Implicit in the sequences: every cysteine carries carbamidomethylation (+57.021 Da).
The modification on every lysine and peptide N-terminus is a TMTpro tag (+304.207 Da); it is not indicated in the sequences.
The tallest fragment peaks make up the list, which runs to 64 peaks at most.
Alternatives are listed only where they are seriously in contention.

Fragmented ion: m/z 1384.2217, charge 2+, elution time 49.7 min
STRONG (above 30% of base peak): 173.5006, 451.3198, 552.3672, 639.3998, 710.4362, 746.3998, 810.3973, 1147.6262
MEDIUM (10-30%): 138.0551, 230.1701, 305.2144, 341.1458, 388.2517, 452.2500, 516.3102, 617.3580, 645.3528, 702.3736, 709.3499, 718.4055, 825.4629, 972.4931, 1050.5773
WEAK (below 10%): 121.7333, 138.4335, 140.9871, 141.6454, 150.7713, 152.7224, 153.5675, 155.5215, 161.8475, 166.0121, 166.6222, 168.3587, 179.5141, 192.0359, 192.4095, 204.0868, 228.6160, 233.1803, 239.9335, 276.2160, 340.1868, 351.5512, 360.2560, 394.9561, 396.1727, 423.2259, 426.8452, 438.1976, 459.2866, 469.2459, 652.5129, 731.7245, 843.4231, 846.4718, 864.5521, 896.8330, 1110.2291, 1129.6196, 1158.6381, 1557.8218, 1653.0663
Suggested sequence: M(ox)AGETPELTLEQPPQDASTK - 99%
Molecular formula: C106[13C]14H197N25[15N]4O42S | Calculated monoisotopic mass: 2766.4243 Da | Mass error: +1.7 ppm | Backbone bonds with an ion: 10 of 19 | Residues the ladder does not order: A2-E4, P6-Q12, P14-Q15
Fragment assignments: 305.2144 cleaved tag, 340.1868 int. PEL, 341.1458 int. PQD, 438.1976 int. PPQD, 451.3198 y1, 452.2500 b1, 459.2866 b2-CH4SO, 516.3102 b3-CH4SO, 552.3672 y2, 639.3998 y3, 645.3528 b4-CH4SO, 709.3499 b4, 710.4362 y4, 746.3998 b5-CH4SO, 810.3973 b5, 825.4629 y5, 972.4931 b7-CH4SO, 1050.5773 y7, 1129.6196 y8-H2O, 1147.6262 y8

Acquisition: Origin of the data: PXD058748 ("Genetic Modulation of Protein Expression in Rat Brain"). Sample species: Rattus norvegicus. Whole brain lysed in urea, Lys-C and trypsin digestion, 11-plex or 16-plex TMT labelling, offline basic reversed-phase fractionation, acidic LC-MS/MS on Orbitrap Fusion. Sample details: material: whole brain. The sample was digested using trypsin. Spectra were acquired by HCD fragmentation; the instrument was Orbitrap Fusion.